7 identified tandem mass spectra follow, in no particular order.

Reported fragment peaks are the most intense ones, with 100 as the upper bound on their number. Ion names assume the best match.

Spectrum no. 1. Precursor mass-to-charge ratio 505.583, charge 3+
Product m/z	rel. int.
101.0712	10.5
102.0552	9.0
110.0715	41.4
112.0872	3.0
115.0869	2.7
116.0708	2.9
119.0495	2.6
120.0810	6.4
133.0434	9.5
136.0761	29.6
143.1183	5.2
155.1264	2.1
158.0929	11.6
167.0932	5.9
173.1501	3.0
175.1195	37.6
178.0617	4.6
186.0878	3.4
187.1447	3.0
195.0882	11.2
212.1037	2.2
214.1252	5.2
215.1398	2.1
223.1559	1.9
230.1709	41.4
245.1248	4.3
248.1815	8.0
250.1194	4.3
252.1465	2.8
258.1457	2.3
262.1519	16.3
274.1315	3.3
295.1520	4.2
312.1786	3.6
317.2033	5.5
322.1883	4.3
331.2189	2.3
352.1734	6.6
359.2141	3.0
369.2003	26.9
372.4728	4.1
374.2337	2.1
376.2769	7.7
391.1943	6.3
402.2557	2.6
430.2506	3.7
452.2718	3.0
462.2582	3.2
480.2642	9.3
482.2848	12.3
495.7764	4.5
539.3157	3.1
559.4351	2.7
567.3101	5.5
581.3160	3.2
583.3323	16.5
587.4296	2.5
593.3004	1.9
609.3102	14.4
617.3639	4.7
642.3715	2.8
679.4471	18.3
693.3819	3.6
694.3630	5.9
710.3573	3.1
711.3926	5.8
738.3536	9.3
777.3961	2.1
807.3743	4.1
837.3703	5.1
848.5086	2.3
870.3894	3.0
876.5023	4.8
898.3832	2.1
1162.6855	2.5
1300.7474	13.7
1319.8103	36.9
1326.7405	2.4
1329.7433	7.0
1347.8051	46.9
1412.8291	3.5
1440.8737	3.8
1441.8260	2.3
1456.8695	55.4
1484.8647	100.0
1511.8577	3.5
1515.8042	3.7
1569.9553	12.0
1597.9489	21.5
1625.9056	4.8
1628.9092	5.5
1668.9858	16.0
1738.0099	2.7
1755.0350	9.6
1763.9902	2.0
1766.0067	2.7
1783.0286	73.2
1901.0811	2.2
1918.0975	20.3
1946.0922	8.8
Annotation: 102.06 = immonium E | 112.09 = immonium R-NH3 | 133.04 = immonium C(cam) | 136.08 = immonium Y | 158.09 = y1-NH3 | 175.12 = y1 | 230.17 = cleaved tag | 245.12 = y2-NH3 | 262.15 = y2 | 317.20 = b1 | 391.19 = y3 | 452.27 = a2 | 462.26 = b2-H2O | 480.26 = b2 | 581.32 = a3 | 609.31 = b3 | 617.36 = y5 | 710.36 = a4 | 738.35 = b4 | 777.40 = y6 | 870.39 = a5 | 898.38 = b5
Call: (tmt)-SYEEC(cam)IIESR
Reliability: very strong, 99%

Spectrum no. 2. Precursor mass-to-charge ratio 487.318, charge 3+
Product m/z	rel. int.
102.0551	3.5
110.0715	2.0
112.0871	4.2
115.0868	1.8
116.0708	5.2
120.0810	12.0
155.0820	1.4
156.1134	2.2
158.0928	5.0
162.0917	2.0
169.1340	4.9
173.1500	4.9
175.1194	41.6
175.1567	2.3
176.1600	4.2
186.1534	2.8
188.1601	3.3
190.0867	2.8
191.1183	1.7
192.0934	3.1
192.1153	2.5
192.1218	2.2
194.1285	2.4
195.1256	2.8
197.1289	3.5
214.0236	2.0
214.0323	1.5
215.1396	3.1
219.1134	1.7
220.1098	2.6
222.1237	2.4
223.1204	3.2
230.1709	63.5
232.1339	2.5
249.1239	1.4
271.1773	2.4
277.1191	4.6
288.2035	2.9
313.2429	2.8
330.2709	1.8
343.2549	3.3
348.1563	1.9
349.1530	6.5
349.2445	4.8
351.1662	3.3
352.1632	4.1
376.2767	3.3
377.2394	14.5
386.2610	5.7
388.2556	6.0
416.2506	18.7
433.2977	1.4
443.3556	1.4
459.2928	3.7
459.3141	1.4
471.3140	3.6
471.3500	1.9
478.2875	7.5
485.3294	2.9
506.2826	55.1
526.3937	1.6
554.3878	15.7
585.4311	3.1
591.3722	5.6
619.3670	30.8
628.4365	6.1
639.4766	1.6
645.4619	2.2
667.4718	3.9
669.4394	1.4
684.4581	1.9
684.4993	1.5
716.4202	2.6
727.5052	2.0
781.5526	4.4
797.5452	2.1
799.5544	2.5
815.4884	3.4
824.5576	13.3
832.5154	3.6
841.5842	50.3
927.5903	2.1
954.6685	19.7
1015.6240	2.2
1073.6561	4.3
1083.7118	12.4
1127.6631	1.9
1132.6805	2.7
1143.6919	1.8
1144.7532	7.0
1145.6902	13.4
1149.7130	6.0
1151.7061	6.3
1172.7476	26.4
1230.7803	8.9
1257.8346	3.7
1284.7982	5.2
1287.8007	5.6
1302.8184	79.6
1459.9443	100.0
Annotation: 102.06 = immonium E | 112.09 = immonium R-NH3 | 120.08 = immonium F | 158.09 = y1-NH3 | 175.12 = y1 | 230.17 = cleaved tag | 271.18 = y2-NH3 | 288.20 = y2 | 349.24 = a1 | 377.24 = b1 | 478.29 = a2 | 506.28 = b2 | 554.39 = PVK(tmt) internal | 591.37 = a3 | 619.37 = b3 | 628.44 = y3-NH3 | 645.46 = y3 | 667.47 = IPVK(tmt) internal | 716.42 = b4 | 727.51 = y4-NH3 | 815.49 = b5 | 824.56 = y5-NH3 | 841.58 = y5 | 954.67 = y6 | 1083.71 = y7 | 1144.75 = a6 | 1172.75 = b6 | 1459.94 = p
Call: (tmt)-FEIPVK(tmt)IR
Reliability: very strong, 99%

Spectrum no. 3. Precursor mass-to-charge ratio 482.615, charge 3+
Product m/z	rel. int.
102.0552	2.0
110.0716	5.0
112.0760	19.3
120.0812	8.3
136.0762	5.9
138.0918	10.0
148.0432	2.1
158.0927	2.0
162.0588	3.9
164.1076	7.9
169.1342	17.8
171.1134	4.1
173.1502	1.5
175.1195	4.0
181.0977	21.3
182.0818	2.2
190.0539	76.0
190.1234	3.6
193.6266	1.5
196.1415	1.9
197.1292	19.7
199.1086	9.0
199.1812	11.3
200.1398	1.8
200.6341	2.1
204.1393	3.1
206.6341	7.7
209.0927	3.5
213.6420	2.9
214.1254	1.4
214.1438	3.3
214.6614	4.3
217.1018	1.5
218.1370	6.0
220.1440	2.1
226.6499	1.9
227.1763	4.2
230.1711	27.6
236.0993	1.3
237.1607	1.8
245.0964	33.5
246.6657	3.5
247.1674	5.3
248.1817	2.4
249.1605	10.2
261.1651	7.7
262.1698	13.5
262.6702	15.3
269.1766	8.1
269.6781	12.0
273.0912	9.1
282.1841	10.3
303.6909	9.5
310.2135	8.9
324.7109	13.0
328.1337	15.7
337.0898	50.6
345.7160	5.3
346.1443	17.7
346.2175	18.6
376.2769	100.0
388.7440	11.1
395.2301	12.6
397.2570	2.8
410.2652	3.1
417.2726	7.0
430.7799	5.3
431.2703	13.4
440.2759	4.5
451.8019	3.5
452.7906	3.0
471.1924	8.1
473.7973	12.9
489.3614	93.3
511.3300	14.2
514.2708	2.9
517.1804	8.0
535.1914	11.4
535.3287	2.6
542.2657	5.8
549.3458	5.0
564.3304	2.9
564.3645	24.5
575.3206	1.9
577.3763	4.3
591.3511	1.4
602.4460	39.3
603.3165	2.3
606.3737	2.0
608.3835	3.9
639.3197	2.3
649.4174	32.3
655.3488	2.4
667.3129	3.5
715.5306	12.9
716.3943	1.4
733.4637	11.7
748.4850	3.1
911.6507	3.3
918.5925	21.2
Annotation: 162.06 = a1 | 190.05 = b1 | 230.17 = cleaved tag | 273.09 = b2-CH4SO | 310.21 = PVI internal | 328.13 = M(ox)PT-H2O internal | 337.09 = b2 | 346.14 = M(ox)PT internal | 376.28 = y1 | 395.23 = PTPV internal | 471.19 = b4-CH4SO | 489.36 = y2 | 517.18 = b4-H2O | 535.19 = b4 | 602.45 = y3 | 667.31 = b6-CH4SO | 715.53 = y4 | 911.65 = y6
Call: (ac)-M(ox)M(ox)PTPVILLK(tmt)
Reliability: very strong, 99%

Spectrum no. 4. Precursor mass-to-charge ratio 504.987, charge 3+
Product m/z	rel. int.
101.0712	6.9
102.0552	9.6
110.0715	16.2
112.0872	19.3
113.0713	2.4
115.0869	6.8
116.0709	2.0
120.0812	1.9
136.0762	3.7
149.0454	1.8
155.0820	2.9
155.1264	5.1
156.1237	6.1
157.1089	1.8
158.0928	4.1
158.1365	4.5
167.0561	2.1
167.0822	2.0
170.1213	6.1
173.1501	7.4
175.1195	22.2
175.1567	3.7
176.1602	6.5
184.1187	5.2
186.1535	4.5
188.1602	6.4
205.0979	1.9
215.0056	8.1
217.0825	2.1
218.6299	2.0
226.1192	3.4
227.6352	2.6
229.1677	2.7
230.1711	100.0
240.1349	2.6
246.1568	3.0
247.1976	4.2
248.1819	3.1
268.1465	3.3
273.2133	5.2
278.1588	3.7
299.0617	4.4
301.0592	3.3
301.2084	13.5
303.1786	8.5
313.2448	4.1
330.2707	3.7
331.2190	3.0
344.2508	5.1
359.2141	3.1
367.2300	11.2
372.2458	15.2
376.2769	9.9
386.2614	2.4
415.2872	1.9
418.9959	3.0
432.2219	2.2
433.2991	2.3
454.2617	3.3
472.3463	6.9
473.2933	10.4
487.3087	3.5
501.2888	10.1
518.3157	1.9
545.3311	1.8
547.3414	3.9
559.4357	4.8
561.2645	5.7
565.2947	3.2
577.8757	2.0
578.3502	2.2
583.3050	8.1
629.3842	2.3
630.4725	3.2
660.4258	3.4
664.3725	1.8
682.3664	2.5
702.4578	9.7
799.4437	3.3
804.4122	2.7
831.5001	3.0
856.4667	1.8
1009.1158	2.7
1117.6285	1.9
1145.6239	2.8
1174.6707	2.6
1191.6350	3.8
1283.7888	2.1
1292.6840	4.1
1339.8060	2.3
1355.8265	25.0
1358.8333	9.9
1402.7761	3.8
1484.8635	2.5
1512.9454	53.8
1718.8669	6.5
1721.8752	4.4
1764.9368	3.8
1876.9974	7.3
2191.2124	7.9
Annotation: 102.06 = immonium E | 110.07 = immonium H | 230.17 = cleaved tag | 331.22 = a1 | 359.21 = b1 | 376.28 = y1 | 415.29 = y2-H2O | 433.30 = y2 | 547.34 = y3 | 577.88 = y6++ | 660.43 = y4 | 1512.95 = p
Call: (tmt)-EHK(tmt)LNGK(tmt)
Reliability: strong, 90%

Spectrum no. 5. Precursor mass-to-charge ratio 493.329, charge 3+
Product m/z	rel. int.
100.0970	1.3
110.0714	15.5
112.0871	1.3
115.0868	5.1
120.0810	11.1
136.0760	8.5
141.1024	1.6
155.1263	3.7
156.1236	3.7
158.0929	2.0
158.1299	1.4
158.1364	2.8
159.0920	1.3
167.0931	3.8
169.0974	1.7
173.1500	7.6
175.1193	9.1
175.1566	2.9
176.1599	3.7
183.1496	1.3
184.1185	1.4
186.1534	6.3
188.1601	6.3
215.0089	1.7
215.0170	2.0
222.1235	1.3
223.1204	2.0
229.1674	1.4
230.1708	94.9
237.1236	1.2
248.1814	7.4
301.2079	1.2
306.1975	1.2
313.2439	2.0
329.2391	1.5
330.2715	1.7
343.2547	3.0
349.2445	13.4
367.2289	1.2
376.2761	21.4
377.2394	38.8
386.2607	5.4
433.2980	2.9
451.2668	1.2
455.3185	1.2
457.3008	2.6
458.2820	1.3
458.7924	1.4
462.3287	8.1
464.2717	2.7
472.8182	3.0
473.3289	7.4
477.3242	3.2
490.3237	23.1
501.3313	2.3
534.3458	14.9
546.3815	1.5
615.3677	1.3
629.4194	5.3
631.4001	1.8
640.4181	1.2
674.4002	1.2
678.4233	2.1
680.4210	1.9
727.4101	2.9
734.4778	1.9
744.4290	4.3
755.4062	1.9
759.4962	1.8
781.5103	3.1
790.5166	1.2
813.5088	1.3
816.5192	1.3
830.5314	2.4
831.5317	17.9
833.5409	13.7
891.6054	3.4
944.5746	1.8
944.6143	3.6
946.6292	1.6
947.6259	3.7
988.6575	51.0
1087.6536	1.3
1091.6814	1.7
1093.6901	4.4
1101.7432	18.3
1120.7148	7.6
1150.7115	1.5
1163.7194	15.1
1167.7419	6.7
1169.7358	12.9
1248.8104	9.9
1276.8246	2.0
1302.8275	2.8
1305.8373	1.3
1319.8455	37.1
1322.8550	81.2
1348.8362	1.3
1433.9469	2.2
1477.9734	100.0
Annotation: 120.08 = immonium F | 230.17 = cleaved tag | 349.24 = a1 | 376.28 = y1 | 377.24 = b1 | 462.33 = a2 | 472.82 = b4++ | 477.32 = y2 | 490.32 = b2 | 501.33 = b5++ | 534.35 = y3 | 891.61 = y4 | 988.66 = y5 | 1101.74 = y6 | 1477.97 = p
Call: (tmt)-FLPK(tmt)GTK(tmt)
Reliability: very strong, 99%

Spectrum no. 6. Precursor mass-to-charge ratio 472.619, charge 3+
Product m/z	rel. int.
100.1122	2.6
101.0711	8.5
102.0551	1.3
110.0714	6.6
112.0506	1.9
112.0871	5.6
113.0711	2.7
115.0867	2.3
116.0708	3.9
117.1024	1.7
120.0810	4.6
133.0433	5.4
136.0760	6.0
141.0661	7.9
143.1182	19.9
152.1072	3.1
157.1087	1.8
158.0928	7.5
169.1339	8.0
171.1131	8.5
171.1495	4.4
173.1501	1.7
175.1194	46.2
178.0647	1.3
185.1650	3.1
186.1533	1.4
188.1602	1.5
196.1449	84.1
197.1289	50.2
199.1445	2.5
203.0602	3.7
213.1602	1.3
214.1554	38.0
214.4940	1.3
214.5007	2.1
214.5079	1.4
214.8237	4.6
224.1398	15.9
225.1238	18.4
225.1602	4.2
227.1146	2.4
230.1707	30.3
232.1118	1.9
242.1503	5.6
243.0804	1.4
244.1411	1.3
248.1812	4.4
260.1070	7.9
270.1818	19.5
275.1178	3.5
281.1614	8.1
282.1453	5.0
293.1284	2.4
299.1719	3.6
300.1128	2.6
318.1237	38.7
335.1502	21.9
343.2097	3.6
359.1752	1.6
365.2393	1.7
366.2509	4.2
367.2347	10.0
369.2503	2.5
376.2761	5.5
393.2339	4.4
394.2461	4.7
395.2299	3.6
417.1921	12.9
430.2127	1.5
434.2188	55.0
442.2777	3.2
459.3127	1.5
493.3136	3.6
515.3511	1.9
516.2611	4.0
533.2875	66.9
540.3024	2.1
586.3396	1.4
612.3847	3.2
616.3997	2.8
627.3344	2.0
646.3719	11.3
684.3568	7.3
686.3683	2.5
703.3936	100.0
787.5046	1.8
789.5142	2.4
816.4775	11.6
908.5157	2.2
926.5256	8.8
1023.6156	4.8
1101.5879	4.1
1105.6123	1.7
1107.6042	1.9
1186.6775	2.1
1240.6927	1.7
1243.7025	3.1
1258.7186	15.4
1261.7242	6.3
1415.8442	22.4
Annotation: 112.09 = immonium R-NH3 | 120.08 = immonium F | 136.08 = immonium Y | 157.11 = y1-H2O | 158.09 = y1-NH3 | 175.12 = y1 | 230.17 = cleaved tag | 365.24 = a1 | 393.23 = b1 | 515.35 = y2-NH3 | 540.30 = b2 | 616.40 = y3-NH3 | 627.33 = b3 | 684.36 = b4 | 789.51 = y5 | 1023.62 = y7 | 1415.84 = p
Call: (tmt)-YFSGVTK(tmt)R
Reliability: strong, 90%

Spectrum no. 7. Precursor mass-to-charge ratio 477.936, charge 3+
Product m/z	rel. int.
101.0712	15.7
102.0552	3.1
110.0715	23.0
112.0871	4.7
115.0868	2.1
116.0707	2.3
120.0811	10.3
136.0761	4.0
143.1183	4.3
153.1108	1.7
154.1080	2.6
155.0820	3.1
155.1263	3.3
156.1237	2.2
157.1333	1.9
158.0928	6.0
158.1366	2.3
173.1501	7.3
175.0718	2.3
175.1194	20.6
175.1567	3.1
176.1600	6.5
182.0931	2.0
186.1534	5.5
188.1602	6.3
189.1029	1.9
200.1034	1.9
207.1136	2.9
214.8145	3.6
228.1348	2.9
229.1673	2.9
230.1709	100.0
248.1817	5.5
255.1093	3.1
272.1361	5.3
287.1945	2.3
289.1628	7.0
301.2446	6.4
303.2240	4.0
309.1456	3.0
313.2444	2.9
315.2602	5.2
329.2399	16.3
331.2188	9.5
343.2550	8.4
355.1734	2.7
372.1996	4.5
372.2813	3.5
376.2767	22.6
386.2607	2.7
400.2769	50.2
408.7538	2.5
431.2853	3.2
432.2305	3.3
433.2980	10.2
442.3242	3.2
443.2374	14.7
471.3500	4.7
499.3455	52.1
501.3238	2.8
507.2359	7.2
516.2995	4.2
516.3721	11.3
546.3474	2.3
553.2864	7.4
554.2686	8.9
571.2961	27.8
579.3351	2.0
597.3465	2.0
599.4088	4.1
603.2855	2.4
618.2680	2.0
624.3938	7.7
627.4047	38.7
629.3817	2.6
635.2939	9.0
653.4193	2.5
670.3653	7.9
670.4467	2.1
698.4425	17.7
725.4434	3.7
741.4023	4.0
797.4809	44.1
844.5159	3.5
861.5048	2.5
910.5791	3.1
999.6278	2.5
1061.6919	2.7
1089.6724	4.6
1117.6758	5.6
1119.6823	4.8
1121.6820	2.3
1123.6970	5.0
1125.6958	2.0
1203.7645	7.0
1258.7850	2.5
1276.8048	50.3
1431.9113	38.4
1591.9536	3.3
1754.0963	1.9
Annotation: 101.07 = immonium Q | 112.09 = immonium R-NH3 | 158.09 = y1-NH3 | 175.12 = y1 | 230.17 = cleaved tag | 272.14 = y2-NH3 | 289.16 = y2 | 301.24 = a1 | 329.24 = b1 | 372.20 = y3-CH4SO | 372.28 = a2 | 400.28 = b2 | 443.24 = y4-CH4SO | 471.35 = a3 | 499.35 = b3 | 507.24 = y4 | 571.30 = y5-CH4SO | 599.41 = a4 | 618.27 = y5-NH3 | 627.40 = b4 | 635.29 = y5 | 670.37 = y6-CH4SO | 670.45 = a5 | 698.44 = b5 | 741.40 = y7-CH4SO
Call: (tmt)-VAVQAVQAM(ox)NR
Reliability: very strong, 99%

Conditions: Sampled organism(s): Homo sapiens. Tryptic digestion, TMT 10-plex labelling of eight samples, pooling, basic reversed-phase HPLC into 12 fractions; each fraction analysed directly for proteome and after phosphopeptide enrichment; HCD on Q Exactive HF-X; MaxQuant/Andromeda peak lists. Protease for the digest: trypsin. The spectra were recorded on Q Exactive HF-X. Fragment peaks have been charge-reduced to 1+ wherever their charge could be determined.